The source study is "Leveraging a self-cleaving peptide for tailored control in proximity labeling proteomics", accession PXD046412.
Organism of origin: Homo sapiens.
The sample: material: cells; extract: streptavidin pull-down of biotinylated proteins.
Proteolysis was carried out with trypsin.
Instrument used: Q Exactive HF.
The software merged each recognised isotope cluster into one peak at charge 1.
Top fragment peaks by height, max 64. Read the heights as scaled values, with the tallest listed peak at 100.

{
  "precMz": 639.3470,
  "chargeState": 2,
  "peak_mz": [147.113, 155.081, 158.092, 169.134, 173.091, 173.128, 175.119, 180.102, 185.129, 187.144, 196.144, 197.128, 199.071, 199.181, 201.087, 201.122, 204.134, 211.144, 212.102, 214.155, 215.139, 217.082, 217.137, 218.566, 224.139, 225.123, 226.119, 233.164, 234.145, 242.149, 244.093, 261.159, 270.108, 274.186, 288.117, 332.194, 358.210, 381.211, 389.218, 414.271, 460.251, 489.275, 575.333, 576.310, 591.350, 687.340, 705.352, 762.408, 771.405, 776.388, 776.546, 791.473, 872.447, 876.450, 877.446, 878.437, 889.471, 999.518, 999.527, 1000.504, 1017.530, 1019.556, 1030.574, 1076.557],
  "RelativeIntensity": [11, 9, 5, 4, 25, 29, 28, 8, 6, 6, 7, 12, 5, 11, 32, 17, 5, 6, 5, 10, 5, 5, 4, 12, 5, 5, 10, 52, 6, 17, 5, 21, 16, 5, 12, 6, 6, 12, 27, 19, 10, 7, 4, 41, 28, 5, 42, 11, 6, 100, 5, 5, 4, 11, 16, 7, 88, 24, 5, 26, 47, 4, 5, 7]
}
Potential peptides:
- FLQLAESNTVR, probability 0.99
Mods: none
Chemical formula: C56H92N16O18
Precursor error: +1.5 ppm
Share of listed intensity explained: 71%
Bonds covered: 8 of 10
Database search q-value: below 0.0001
Protein: AMSH-like protease (STAMBPL1, Q96FJ0)
Residues the ladder does not order: F1-L2, N8-T9
Peaks accounted for:
- 776.388: y7
- 889.471: y8
- 233.164: a2
- 1017.530: y9
- 705.352: y6
- 576.310: y5
- 201.087: int(AE)
- 173.128: int(TV-28)
- 175.119: y1
- 389.218: b3
- 1000.504: y9-17
- 173.091: int(AE-28)
- 999.518: y9-18
- 261.159: b2
- 201.122: int(TV)
- 242.149: int(LQ)
- 270.108: int(AES-18)
- 288.117: int(AES)
- 214.155: int(LQ-28)
- 489.275: y4
- 771.405: b7-18
- 358.210: y3-17
- 185.129: int(LA)
- 687.340: y6-18
- 199.071: int(ES-18)
- 217.082: int(ES)
- 274.186: y2
- 158.092: y1-17
- 872.447: y8-17